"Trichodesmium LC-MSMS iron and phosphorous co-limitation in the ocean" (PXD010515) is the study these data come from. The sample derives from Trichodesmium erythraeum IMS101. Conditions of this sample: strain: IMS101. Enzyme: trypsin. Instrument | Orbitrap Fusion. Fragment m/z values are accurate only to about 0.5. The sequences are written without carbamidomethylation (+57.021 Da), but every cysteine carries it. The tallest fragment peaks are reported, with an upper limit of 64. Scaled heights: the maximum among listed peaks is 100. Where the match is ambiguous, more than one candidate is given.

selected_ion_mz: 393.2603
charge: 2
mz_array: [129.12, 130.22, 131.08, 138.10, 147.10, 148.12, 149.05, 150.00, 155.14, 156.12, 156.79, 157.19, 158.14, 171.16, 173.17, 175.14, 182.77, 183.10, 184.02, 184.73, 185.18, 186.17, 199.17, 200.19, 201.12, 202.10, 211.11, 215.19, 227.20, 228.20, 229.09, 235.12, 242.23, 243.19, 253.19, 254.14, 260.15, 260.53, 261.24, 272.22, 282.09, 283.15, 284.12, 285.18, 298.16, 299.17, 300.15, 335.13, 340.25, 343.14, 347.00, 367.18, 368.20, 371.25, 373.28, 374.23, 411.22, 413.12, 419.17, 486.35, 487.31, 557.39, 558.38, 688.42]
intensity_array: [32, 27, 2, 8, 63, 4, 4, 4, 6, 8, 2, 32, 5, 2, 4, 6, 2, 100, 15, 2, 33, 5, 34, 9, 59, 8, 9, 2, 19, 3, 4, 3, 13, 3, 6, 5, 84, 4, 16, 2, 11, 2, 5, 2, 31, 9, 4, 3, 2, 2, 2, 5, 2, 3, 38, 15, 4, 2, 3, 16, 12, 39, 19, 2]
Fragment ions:
m/z 147.10: y1 +K
m/z 260.15: y2 +L
m/z 373.28: y3 +I
m/z 486.35: y4 +L
m/z 557.39: y5 +A
m/z 229.09: b2 +EV
m/z 300.15: b3 +A
m/z 129.12: y1-H2O
m/z 242.23: y2-H2O
m/z 211.11: b2-H2O
m/z 282.09: b3-H2O
m/z 201.12: a2
m/z 272.22: a3
Best hit: EVALILK (99%)
Modified residues: none
Monoisotopic mass: 784.5058 Da
Error: +0.3 ppm
Bond coverage: 5 of 6
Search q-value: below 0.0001
From protein: Delta-aminolevulinic acid dehydratase (Tery_4608, Q10VZ2)
Protein's organism: Trichodesmium erythraeum
Observed mass: 784.506 Da
Order not fixed by the main ion series: E1-V2